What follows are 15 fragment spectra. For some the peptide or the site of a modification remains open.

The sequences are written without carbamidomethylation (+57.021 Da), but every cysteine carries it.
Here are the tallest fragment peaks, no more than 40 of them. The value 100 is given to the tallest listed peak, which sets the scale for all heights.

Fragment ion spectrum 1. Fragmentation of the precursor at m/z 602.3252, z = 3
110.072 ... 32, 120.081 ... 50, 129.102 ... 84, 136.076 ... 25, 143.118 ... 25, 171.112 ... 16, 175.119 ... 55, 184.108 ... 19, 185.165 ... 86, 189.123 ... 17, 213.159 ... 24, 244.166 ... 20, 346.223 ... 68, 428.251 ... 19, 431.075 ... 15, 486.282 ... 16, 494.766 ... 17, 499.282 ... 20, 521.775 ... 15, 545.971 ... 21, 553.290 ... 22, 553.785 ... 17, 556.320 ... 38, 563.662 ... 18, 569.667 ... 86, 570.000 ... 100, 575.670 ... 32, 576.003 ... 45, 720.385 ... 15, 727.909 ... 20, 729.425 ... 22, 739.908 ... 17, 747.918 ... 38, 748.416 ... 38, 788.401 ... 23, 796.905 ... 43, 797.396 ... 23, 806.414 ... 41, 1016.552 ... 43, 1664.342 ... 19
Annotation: -
Proposed peptides: no peptide assigned

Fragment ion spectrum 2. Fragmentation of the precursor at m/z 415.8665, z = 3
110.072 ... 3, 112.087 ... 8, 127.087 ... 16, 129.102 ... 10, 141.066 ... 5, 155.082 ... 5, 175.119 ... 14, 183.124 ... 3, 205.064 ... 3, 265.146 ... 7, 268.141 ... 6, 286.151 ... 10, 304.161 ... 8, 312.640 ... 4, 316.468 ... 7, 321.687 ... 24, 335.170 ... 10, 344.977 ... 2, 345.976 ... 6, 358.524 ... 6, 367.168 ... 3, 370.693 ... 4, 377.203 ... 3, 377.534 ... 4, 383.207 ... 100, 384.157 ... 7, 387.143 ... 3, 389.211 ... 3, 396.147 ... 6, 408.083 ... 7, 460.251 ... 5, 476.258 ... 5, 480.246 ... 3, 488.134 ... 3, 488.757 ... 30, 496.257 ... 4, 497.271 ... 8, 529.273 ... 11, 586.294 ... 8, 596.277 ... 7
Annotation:
* 175.119 = y1 +R
* 304.161 = y2 +E
* 460.251 = y3 +R
* 155.082 = b2 +GP
* 286.151 = y2-H2O
* 529.273 = y4-H3PO4
* 265.146 = y4-H3PO4(2+)
* 586.294 = y5-H3PO4
* 370.693 = y7-H3PO4(2+)
* 497.271 = y9-H3PO4(2+)
* 127.087 = a2
* 383.207 = precursor-H3PO4(3+)
* 112.087 = immonium R-NH3
Proposed peptides: {"GPPRGPGS[Phospho]RER": "firm"}

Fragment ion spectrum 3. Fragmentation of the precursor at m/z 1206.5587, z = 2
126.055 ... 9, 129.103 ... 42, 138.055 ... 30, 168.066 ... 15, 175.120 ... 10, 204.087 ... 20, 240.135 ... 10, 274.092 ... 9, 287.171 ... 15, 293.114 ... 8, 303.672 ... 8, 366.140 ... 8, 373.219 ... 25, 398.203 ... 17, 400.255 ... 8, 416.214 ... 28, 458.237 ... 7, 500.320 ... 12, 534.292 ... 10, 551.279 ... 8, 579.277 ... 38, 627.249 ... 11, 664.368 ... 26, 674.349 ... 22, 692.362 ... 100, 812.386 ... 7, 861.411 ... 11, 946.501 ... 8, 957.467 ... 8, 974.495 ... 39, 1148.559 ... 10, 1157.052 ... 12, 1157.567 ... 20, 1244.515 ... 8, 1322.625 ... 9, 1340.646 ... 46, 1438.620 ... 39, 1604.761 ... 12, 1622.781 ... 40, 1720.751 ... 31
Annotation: -
Proposed peptides: not identified

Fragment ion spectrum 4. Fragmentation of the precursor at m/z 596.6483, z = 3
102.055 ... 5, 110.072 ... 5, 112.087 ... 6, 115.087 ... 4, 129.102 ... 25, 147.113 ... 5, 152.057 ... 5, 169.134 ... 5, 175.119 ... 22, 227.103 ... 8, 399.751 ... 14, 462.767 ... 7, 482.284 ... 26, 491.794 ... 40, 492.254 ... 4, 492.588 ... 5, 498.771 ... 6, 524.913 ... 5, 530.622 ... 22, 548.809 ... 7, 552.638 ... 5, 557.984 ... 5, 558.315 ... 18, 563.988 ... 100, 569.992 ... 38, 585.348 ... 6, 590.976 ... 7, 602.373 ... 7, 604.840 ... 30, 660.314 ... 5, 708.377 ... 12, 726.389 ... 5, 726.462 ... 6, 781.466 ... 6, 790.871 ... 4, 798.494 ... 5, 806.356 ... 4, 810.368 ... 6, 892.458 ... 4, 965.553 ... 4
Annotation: -
Proposed peptides: no confident match

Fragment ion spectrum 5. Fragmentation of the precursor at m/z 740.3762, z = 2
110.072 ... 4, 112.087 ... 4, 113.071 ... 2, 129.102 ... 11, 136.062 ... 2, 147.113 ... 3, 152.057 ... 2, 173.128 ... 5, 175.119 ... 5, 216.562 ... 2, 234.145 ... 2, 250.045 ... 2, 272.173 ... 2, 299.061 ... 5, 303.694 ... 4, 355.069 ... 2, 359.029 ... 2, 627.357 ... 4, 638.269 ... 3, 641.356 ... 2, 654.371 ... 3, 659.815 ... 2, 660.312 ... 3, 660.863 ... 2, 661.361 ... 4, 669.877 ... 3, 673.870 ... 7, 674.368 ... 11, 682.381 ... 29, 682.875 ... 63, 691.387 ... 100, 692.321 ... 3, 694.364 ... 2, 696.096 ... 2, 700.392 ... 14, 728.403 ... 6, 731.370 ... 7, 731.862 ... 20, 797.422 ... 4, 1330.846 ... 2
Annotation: -
Proposed peptides: not identified

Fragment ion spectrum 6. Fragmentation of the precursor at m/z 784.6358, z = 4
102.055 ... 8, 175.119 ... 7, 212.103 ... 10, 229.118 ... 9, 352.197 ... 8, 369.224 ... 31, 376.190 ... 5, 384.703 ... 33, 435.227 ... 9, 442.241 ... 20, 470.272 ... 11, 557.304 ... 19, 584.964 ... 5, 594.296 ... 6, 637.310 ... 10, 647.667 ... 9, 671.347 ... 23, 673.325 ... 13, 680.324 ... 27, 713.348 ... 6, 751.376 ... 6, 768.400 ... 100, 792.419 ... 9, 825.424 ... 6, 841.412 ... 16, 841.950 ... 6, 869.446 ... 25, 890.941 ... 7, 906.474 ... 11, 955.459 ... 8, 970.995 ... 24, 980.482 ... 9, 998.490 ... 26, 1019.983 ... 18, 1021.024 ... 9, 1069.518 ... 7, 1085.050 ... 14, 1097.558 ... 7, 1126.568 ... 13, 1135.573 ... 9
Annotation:
* 175.119 = y1 +R
* 369.224 = y3 +PP
* 470.272 = y4 +T
* 557.304 = y5 +S
* 671.347 = y6 +N
* 768.400 = y7 +P
* 384.703 = y7(2+)
* 869.446 = y8 +T
* 435.227 = y8(2+)
* 998.490 = y9 +E
* 1097.558 = y10 +V
* 442.241 = b4
* 673.325 = b7 +SSG
* 841.412 = b9 +PA
* 890.941 = b16(2+)
* 594.296 = b16(3+)
* 955.459 = b17(2+) +E
* 637.310 = b17(3+)
* 1019.983 = b18(2+) +E
* 680.324 = b18(3+)
* 1069.518 = b19(2+) +V
* 713.348 = b19(3+)
* 352.197 = y3-NH3
* 751.376 = y7-NH3
* 376.190 = y7-NH3(2+)
* 980.482 = y9-H2O
* 792.419 = b15-H3PO4(2+)
* 841.950 = b16-H3PO4(2+)
* 906.474 = b17-H3PO4(2+)
* 970.995 = b18-H3PO4(2+)
* 1085.050 = b20-H3PO4(2+)
* 1135.573 = b21-H3PO4(2+)
* 212.103 = PN internal
* 229.118 = EV internal
* 102.055 = immonium E
Proposed peptides: {"RLGDSSGPALKRS[Phospho]FEVEEVETPNSTPPR": "good"}

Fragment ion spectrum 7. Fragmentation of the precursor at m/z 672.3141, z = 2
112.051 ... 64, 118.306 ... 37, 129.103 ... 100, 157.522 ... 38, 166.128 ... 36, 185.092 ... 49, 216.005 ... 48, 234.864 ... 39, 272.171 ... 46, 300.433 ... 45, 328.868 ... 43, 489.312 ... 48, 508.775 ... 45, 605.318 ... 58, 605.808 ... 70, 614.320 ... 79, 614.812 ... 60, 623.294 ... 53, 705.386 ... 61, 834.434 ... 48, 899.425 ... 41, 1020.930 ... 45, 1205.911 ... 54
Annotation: -
Proposed peptides: no peptide assigned

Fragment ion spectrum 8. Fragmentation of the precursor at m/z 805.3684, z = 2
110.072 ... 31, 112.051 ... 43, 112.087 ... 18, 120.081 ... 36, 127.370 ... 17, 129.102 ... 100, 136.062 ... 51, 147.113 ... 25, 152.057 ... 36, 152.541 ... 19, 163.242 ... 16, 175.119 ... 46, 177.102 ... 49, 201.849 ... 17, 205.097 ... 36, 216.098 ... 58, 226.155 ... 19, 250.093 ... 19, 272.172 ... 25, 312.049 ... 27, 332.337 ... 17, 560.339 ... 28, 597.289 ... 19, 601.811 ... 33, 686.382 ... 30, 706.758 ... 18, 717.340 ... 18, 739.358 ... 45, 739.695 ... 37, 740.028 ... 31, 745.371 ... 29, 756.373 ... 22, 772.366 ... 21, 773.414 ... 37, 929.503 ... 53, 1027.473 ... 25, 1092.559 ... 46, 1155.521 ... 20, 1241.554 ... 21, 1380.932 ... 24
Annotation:
* 147.113 = y1 +K
* 560.339 = y5
* 1027.473 = y10
* 205.097 = b2 +GF
* 129.102 = y1-H2O
* 686.382 = y7-H3PO4
* 773.414 = y8-H3PO4
* 929.503 = y10-H3PO4
* 1092.559 = y11-H3PO4
* 177.102 = a2
* 756.373 = precursor-H3PO4(2+)
* 120.081 = immonium F
Proposed peptides: {"GFSQYGVSGS[Phospho]PTKSK": "good", "GFSQYGVS[Phospho]GSPTKSK": "speculative"}
The fragments leave the site open.

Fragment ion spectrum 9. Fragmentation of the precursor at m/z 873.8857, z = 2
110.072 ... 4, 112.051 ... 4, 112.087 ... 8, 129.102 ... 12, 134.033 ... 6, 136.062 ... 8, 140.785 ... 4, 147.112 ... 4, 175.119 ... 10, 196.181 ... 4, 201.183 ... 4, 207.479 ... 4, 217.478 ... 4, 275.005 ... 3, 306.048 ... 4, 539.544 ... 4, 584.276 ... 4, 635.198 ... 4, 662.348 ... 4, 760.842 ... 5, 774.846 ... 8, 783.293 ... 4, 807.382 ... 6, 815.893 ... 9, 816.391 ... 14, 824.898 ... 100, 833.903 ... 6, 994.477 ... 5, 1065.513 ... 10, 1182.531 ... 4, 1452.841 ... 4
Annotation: -
Proposed peptides: no reliable match

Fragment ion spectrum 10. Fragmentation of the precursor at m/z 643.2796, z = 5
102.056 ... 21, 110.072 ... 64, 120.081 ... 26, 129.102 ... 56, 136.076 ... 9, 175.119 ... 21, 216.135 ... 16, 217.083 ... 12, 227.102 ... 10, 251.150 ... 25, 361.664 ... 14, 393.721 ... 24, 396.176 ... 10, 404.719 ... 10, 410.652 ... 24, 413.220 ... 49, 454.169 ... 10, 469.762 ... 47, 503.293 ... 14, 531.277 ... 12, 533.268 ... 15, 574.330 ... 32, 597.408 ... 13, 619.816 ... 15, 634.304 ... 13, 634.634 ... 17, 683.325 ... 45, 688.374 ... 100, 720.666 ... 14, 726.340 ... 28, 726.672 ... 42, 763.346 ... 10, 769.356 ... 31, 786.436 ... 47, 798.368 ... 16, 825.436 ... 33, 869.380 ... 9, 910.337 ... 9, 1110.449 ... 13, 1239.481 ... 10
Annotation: -
Proposed peptides: none found

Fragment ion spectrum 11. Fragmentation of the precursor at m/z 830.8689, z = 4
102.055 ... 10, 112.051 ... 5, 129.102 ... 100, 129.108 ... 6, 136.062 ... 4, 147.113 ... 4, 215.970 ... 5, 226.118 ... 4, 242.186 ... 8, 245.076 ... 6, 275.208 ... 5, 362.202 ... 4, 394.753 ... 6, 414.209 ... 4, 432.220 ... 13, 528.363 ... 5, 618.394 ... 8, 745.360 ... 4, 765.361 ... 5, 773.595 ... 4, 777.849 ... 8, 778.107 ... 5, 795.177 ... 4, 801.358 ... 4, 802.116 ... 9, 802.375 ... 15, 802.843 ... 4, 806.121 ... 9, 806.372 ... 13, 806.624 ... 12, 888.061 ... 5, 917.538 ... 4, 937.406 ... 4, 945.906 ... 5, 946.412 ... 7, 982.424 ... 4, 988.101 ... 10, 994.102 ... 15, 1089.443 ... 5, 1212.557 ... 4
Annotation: -
Proposed peptides: no peptide assigned

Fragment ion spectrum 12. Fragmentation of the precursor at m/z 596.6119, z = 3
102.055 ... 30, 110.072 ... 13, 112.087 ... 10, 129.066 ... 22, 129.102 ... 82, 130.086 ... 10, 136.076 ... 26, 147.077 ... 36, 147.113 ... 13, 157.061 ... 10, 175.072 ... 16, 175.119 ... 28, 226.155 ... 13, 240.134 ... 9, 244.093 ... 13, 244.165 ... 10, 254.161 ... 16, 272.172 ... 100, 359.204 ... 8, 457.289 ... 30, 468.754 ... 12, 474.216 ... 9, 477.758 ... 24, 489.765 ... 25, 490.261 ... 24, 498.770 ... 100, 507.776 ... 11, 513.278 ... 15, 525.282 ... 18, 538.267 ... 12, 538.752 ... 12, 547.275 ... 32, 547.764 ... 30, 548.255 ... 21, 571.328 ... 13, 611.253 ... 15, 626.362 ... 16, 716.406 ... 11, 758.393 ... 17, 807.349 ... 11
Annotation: -
Proposed peptides: no reliable match

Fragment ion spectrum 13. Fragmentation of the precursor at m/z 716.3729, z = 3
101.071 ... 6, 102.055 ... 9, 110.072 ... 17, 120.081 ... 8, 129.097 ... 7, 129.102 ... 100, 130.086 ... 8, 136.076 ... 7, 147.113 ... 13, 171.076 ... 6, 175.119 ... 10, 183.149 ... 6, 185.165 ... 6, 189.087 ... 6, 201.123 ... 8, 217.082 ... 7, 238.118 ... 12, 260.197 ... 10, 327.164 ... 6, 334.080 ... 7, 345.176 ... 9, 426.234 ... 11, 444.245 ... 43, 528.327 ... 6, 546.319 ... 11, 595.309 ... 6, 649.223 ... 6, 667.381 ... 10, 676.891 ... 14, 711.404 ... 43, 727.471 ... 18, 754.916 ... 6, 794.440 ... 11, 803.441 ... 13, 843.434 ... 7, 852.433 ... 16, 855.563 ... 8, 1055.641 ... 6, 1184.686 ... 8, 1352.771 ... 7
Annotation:
* 147.113 = y1 +K
* 260.197 = y2 +L
* 727.471 = y7
* 855.563 = y8 +K
* 1055.641 = y10 +AE
* 528.327 = y10(2+)
* 1184.686 = y11 +E
* 1352.771 = y13 +PA
* 676.891 = y13(2+)
* 852.433 = y16(2+) +PSS[Phospho]
* 217.082 = b2 +SE
* 345.176 = b3 +K
* 444.245 = b4 +V
* 129.102 = y1-H2O
* 130.086 = y1-NH3
* 711.404 = y14-H3PO4(2+)
* 754.916 = y15-H3PO4(2+)
* 803.441 = y16-H3PO4(2+)
* 843.434 = y16-H2O(2+)
* 327.164 = b3-H2O
* 426.234 = b4-H2O
* 189.087 = a2
* 201.123 = SL internal
* 649.223 = PSS[Phospho]PAE internal
* 102.055 = immonium E
Proposed peptides: {"SEKVPSS[Phospho]PAEAEKGPSLLLK": "good", "SEKVPS[Phospho]SPAEAEKGPSLLLK": "speculative"}
The fragments leave the site open.

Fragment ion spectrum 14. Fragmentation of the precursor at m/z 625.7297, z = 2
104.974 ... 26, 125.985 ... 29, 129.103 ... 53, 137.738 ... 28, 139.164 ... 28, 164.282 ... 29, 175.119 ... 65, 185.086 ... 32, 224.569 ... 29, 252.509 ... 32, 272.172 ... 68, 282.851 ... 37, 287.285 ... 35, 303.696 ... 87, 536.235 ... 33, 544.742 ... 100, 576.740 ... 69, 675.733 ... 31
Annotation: -
Proposed peptides: not identified

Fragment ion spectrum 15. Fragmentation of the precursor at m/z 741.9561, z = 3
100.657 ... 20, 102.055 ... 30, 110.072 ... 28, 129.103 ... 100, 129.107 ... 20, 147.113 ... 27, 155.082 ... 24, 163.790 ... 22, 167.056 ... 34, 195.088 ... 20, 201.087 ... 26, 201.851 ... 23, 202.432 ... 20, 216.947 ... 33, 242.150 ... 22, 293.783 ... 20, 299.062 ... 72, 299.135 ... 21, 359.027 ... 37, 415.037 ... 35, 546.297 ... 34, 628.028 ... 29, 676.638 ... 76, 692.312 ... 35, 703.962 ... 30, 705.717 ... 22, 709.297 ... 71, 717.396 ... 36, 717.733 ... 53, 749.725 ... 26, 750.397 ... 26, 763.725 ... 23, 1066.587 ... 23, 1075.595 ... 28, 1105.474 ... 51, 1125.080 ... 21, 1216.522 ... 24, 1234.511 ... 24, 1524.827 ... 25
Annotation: -
Proposed peptides: unassigned

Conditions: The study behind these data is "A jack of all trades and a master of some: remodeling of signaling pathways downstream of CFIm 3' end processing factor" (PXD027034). Sample from Homo sapiens. Analysis was carried out on Q Exactive HF.